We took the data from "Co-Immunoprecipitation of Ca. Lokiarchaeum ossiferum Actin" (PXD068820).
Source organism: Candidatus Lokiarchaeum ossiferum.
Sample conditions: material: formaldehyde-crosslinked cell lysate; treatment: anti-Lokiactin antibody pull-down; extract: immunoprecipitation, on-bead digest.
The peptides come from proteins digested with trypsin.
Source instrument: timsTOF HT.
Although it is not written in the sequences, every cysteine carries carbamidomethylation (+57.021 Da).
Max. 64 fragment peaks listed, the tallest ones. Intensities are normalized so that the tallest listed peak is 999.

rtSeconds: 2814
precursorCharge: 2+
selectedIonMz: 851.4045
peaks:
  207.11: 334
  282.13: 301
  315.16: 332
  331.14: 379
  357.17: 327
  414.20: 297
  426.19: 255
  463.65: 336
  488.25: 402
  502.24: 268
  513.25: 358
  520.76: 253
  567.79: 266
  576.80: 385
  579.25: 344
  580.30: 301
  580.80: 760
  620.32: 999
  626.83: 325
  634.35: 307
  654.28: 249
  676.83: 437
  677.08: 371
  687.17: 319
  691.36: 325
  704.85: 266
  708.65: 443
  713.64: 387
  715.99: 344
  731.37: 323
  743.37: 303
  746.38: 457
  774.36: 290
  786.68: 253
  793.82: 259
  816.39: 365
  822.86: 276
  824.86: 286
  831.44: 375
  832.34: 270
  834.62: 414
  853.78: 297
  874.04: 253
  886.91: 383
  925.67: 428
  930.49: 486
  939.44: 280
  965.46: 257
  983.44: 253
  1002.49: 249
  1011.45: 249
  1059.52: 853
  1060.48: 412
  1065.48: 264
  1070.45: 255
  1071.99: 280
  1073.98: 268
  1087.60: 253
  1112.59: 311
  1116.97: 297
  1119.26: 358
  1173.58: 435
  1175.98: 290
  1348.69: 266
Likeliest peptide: FFNSFGPGEVPGQYR (high)
Molecular formula: C80H108N20O22
Precursor mass error: -0.2 ppm
Share of listed intensity explained: 12%
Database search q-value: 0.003
Protein: GDP-L-fucose synthase (NEF87_004310, A0ABY6HWX0)
Location: 183-197
Neutral mass: 1700.794 Da
Peak annotations: {"620.32": "y5", "983.44": "b9", "1002.49": "y9", "1059.52": "y10", "1065.48": "b10-NH3"}